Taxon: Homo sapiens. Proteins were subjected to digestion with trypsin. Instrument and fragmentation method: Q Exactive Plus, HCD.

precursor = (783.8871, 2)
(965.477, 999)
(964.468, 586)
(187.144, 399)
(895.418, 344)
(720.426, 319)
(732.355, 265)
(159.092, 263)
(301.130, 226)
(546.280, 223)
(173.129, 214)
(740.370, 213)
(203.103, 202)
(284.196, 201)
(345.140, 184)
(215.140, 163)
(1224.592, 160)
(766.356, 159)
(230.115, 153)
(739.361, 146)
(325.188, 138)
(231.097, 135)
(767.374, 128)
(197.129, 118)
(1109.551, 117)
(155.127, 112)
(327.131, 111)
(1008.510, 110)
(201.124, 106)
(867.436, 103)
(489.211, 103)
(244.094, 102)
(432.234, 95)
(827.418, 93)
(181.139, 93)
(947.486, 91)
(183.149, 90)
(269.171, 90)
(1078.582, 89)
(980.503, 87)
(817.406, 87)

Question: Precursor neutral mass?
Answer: Computed: 1565.760 Da. Method: (m/z − 1.00728) × 2.

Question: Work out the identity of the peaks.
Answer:
* 155.127 = y1
* 432.234 = y3
* 546.280 = y4
* 732.355 = y5
* 895.418 = y6
* 1008.510 = y7
* 1109.551 = y8
* 1224.592 = y9
* 215.140 = b2
* 197.129 = b2-H2O
* 325.188 = b3-H2O
* 817.406 = b7-H2O
* 187.144 = a2
* 327.131 = int. TQD-H2O
* 345.140 = int. TQD
* 159.092 = immonium W

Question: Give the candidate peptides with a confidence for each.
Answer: ITQDTLYWNNYK(+8)
P(correct): 0.99
Runners-up: none

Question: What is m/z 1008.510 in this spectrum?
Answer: The ion y7 gives the peak at m/z 1008.510; it corresponds to the last 7 residues (LYWNNYK), charge 1+.

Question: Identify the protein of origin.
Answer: U3 small nucleolar RNA-associated protein 15 homolog (UTP15, Q8TED0), residues 19 to 30.

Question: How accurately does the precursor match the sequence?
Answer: From the calculated m/z, 783.8876, an error of -0.6 ppm follows.

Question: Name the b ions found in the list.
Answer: b2.